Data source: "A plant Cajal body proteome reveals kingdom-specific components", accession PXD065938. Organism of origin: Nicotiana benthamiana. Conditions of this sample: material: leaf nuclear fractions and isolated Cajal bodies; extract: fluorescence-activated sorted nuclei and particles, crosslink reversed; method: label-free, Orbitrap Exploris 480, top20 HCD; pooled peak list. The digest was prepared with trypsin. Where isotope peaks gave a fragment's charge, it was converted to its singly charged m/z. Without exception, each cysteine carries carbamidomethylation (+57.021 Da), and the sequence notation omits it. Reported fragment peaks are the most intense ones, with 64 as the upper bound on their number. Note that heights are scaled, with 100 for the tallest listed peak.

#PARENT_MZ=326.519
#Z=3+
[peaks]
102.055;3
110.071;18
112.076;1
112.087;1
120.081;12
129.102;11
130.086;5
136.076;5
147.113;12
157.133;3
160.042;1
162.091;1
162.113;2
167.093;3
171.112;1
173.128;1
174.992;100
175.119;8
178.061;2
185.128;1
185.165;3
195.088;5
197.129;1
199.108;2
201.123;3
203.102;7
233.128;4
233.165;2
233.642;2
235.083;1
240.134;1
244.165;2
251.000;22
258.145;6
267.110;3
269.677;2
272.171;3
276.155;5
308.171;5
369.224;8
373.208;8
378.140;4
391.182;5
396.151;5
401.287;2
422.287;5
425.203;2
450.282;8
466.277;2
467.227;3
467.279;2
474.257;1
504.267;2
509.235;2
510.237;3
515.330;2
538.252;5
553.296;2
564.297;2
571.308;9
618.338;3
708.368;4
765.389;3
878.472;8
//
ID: VLGHPTPEK
Confidence in the match: 0.99
Other candidates: none
Formula: C44H72N12O13
Calculated mass: 976.5342 Da
Matched intensity: 29%
Bonds covered: 8 of 8
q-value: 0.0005
Peak annotations: 147.11: y1 | 276.16: y2 | 373.21: y3 | 474.26: y4 | 571.31: y5 | 708.37: y6 | 765.39: y7 | 878.47: y8 | 129.10: y1-H2O | 130.09: y1-NH3 | 258.15: y2-H2O | 553.30: y5-H2O | 185.17: a2 | 308.17: internal LGH | 425.20: internal PTPE | 102.06: immonium E | 110.07: immonium H